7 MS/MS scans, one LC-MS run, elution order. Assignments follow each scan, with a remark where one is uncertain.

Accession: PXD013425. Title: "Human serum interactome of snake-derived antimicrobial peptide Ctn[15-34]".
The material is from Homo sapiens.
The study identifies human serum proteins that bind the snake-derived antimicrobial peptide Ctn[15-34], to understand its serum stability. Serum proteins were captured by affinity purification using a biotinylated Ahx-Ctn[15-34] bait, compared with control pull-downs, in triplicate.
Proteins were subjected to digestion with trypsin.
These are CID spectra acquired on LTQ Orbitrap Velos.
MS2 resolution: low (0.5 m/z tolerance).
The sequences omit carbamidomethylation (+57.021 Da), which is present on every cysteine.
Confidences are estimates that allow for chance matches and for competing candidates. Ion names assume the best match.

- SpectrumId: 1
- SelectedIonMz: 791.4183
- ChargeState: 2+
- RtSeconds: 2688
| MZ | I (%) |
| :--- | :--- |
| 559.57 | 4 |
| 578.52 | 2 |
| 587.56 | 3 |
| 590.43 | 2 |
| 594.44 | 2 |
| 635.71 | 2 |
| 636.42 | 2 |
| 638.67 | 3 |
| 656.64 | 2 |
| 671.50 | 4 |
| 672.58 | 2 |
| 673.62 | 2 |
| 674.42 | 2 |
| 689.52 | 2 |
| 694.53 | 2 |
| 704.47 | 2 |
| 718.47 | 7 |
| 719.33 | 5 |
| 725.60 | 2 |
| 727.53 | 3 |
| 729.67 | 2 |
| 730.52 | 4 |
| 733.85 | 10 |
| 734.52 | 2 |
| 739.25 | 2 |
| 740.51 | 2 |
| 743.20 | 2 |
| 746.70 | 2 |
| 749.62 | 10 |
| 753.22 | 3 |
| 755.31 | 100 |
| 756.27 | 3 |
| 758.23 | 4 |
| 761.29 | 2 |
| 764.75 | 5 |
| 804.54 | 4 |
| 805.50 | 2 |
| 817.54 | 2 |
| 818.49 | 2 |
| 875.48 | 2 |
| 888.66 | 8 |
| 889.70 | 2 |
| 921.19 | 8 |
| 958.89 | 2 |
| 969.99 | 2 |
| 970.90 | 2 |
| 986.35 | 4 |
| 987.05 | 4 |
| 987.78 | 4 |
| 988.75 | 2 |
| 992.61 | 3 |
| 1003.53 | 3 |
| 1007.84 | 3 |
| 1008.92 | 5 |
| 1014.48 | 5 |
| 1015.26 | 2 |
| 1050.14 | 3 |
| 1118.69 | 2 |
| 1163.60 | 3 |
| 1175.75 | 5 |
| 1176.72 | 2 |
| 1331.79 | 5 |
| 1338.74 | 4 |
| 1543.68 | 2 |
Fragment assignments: y13^2+ (733.85), y8 (888.66), y11 (1175.75), y9 (987.78), y12 (1338.74), y6-18 (671.50), b9 (992.61), y7 (817.54), b8-18 (875.48), y6 (689.52), y9 13C (988.75), y5 (590.43), y11 13C (1176.72), b6 (694.53), y10 (1118.69), y8 13C (889.70)
Peptide matches:
#1 N[Deamidated]KYGMVAQVTQTLK, probability 90%

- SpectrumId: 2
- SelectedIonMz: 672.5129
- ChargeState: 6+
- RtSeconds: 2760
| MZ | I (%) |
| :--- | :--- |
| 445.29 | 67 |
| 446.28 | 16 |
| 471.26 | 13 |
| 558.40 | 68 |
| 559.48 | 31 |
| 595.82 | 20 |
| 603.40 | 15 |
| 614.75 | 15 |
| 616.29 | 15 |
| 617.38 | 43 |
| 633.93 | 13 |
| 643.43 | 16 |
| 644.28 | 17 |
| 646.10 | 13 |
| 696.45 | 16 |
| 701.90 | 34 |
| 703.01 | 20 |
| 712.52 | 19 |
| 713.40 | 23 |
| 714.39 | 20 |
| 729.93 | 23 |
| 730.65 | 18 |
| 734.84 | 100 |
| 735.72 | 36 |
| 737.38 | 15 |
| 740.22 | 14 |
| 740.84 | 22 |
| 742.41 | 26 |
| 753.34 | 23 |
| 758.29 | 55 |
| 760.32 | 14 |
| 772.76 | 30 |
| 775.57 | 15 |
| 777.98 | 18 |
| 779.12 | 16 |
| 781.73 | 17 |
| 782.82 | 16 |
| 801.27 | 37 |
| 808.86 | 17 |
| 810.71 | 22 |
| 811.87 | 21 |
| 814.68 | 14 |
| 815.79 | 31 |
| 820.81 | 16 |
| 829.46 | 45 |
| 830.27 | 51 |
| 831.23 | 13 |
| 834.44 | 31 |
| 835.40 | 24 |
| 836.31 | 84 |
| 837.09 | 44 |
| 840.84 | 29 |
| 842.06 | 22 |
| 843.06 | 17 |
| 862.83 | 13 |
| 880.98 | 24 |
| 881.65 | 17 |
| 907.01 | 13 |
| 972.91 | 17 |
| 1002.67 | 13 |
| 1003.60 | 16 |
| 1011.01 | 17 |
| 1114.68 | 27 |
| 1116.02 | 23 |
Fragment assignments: y5 (558.40), y4 (445.29), y8 (829.46), y5 13C (559.48), b14^2+ (840.84), y11 (1114.68), b6 (713.40), b12^2+ (712.52), y4 13C (446.28), b4 (471.26)
Peptide matches:
#1 SFVHLEPM[Oxidation]SHELPCGHTQTVQAHYILN[Deamidated]GGTLLGLKK, probability 65%
#2 SFVHLEPM[Oxidation]SHELPCGHTQTVQAHYILNGGTLLGLKK via the M+1 peak, probability 10%

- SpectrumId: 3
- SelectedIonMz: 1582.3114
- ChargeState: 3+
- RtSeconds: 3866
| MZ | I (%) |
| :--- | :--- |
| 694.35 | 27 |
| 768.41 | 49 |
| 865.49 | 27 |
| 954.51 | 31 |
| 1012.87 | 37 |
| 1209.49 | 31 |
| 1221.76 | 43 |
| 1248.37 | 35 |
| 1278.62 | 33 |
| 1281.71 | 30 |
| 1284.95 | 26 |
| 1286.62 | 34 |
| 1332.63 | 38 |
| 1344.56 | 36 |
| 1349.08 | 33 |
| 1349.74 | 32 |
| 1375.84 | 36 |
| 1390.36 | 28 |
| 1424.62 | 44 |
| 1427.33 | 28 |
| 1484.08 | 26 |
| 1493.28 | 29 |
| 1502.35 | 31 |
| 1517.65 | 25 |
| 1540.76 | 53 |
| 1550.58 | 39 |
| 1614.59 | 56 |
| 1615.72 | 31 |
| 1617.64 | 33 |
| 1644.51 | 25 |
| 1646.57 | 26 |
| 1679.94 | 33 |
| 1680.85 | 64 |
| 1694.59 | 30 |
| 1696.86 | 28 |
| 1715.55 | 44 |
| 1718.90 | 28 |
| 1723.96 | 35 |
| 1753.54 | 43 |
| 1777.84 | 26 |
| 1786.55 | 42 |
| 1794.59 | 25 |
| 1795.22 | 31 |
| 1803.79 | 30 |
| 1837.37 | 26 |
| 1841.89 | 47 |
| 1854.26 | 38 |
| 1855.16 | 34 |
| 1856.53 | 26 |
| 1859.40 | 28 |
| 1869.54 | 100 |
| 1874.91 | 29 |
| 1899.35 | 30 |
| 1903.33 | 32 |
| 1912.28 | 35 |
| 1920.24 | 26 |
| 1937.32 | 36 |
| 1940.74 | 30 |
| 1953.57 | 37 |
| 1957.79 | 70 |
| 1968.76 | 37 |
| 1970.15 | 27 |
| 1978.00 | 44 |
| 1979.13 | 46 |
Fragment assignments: b6 (768.41), b14 (1841.89), b11 (1424.62), b28^2+ (1753.54), b27^2+ (1679.94), b7 (954.51), b29^2+ (1803.79), b30-18^2+ (1859.40), y29^2+ (1718.90), b20-18^2+ or b20-17^2+ (1284.95), b26^2+ (1644.51)
Peptide matches:
#1 DTWVEHWPEEDECQDEEN[Deamidated]QKQCQDLGAFTESMVVFGCPN, probability 20%
#2 DTWVEHWPEEDECQ[Deamidated]DEENQKQCQDLGAFTESMVVFGCPN, probability 10%
#3 DTWVEHWPEEDECQDEENQ[Deamidated]KQCQDLGAFTESMVVFGCPN, probability 10%
#4 DTWVEHWPEEDECQDEENQKQCQ[Deamidated]DLGAFTESMVVFGCPN, probability 10%

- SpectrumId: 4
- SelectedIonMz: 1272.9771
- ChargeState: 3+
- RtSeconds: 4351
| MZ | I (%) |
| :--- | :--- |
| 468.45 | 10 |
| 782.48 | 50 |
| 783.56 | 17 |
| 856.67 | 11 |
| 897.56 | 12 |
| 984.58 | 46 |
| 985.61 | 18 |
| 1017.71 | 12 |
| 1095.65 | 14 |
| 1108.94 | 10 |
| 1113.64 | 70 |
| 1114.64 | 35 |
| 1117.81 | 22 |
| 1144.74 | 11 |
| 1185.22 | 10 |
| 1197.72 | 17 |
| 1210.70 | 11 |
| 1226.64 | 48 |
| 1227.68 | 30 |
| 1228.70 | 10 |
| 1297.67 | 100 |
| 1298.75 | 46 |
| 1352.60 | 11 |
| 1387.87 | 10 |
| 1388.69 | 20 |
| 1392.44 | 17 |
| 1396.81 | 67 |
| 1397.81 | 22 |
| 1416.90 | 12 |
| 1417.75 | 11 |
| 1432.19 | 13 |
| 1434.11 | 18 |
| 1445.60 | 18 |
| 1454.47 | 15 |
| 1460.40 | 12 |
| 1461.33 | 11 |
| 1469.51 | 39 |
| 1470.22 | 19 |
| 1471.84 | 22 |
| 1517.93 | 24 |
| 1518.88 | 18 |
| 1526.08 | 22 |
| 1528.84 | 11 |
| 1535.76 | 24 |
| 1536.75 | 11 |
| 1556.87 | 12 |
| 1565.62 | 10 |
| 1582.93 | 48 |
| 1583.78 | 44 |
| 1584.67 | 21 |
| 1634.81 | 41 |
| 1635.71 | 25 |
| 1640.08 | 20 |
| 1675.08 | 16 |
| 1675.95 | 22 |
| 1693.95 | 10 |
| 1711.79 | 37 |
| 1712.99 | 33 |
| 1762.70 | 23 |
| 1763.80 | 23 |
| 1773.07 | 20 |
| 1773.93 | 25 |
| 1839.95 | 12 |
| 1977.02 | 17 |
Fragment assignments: y12 (1297.67), y10 (1113.64), y13 (1396.81), y7 (782.48), y11 (1226.64), y14 (1582.93), y12 13C (1298.75), y9 (984.58), b13 (1634.81), y25^2+ (1469.51), y15 (1711.79), y10 13C (1114.64), y11 13C (1227.68), b13 13C (1635.71), b12 (1535.76), y13 13C (1397.81), b11 (1388.69), y9 13C (985.61), y24-18^2+ (1392.44), y7 13C (783.56), y10-18 (1095.65), y8 (897.56), y16 (1839.95), y15^2+ (856.67), b12 13C (1536.75), b22^2+ (1352.60), b9 (1144.74), y4 (468.45), y15-18 (1693.95)
Peptide matches:
#1 VFQYIDLHQDEFVQ[Deamidated]TLKEWVAIESDSVQPVPR, probability 65%
#2 VFQYIDLHQDEFVQTLKEWVAIESDSVQPVPR via the M+1 peak, probability 20%

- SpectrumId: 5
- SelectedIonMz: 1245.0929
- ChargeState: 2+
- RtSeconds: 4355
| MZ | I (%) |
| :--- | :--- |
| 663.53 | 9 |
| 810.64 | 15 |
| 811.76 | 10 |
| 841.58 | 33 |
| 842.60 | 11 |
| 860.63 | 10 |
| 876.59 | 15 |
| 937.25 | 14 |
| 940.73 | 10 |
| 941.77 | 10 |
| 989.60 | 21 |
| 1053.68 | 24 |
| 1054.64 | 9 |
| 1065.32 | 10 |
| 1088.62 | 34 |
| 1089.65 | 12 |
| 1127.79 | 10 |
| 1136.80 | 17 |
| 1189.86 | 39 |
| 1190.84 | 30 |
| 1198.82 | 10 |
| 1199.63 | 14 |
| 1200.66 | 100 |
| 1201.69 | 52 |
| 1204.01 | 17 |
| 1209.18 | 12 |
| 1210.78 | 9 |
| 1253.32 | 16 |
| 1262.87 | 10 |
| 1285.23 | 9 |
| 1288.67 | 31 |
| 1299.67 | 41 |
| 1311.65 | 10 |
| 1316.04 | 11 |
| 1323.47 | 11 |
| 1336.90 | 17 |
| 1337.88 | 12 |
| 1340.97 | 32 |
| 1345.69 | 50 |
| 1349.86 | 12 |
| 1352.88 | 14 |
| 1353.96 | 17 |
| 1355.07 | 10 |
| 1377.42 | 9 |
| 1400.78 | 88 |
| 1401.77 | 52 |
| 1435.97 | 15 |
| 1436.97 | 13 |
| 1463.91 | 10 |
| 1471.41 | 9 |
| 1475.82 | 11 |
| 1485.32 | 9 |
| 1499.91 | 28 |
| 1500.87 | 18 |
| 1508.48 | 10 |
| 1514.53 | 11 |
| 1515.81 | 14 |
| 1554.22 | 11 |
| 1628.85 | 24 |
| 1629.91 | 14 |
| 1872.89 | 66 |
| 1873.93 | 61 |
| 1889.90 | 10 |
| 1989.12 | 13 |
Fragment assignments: y9 (1200.66), y11 (1400.78), y15 (1872.89), y15 13C (1873.93), y11 13C (1401.77), y9 13C (1201.69), y10 (1299.67), b11 (1189.86), b10 (1088.62), b12 (1288.67), b11 13C (1190.84), y12 (1499.91), y8 (1053.68), y13 (1628.85), b9 (989.60), y12 13C (1500.87), y6 (810.64), y15^2+ (937.25), y13 13C (1629.91), b10 13C (1089.65), y6 13C (811.76), b8 (860.63), y5 (663.53), y8 13C (1054.64)
Peptide matches:
#1 GICVADPFEVTVM[Oxidation]QDFFIDLR via the M+1 peak, probability 85%

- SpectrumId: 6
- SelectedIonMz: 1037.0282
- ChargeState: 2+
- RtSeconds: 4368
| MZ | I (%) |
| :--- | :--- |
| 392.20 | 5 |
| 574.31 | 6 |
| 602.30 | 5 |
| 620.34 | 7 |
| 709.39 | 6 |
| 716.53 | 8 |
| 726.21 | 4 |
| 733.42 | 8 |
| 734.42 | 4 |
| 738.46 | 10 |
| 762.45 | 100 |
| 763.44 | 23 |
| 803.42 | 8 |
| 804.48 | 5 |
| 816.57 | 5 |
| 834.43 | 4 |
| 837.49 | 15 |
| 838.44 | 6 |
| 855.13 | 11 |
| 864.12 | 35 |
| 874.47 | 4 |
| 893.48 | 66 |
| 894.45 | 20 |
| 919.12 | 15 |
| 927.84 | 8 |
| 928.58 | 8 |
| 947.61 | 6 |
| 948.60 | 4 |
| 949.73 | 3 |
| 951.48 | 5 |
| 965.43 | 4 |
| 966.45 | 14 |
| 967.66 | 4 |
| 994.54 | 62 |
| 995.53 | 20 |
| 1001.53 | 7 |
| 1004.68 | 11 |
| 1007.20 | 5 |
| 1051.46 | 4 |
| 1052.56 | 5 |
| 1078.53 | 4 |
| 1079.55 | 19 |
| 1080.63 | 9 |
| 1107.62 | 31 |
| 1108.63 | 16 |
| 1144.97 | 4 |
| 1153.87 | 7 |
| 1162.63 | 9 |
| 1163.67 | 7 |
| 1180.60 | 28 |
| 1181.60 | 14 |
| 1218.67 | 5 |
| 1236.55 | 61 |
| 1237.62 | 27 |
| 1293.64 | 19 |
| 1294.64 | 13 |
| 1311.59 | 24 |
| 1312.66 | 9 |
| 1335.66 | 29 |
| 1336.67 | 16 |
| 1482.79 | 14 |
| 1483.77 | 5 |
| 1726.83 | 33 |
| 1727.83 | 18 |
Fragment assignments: y6 (762.45), y7 (893.48), y8 (994.54), y10 (1236.55), y14^2+ (864.12), y14 (1726.83), y9 (1107.62), y11 (1335.66), b10 (1180.60), y10 13C (1237.62), b11 (1311.59), y6 13C (763.44), y8 13C (995.53), y7 13C (894.45), b11-18 (1293.64), b9 (1079.55), y14 13C (1727.83), y11 13C (1336.67), y9 13C (1108.63), b7 (837.49), y15-18^2+ (919.12), b10 13C (1181.60), b8 (966.45), y12 (1482.79), y14-18^2+ (855.13), b6 (738.46), b10-18 (1162.63), b9 13C (1080.63), b11 13C (1312.66), y16^2+ (1001.53), b7 13C (838.44), b5-17 (574.31), y10-18 (1218.67), y12 13C (1483.77)
Peptide matches:
#1 AFQPFFVELTMPYS[Formyl]VIR, probability 80%

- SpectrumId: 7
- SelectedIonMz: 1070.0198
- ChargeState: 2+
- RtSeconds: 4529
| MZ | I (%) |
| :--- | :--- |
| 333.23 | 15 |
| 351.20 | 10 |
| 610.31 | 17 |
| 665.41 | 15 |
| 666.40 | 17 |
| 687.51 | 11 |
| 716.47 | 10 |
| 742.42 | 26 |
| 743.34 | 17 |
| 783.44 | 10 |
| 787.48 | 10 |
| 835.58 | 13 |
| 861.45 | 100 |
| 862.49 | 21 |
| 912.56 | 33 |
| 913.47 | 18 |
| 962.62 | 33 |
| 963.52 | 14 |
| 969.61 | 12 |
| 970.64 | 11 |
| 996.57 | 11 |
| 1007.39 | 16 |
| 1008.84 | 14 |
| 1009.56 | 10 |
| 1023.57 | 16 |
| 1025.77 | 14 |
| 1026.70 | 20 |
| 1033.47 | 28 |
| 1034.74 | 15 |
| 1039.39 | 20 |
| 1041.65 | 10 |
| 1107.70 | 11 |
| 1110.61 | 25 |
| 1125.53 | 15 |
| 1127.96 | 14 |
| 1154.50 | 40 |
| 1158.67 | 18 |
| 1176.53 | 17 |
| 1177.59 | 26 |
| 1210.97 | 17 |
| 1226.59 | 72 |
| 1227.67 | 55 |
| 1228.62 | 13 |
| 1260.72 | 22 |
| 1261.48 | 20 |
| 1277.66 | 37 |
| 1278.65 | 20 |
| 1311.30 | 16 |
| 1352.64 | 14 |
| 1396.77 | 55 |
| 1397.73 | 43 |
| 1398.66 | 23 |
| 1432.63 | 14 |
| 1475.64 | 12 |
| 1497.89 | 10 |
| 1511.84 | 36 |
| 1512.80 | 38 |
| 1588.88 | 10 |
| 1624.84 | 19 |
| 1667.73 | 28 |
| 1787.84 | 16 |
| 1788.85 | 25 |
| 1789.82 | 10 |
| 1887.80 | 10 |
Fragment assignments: y8 (861.45), y11 (1226.59), y11 13C (1227.67), y13 (1396.77), y13 13C (1397.73), y14 13C (1512.80), y14 (1511.84), y9 (962.62), b10 (1177.59), b11-18 (1260.72), y8 13C (862.49), b11 (1278.65), y15 (1624.84), b8 (913.47), b5-18 (610.31), b6 (743.34), y16 (1787.84), y6 (665.41), y10 (1125.53), y9 13C (963.52), b9-18 (996.57), b7-17 (783.44)
Peptide matches:
#1 HN[Deamidated]VYIN[Deamidated]GITYTPVSSTNEK, probability 99%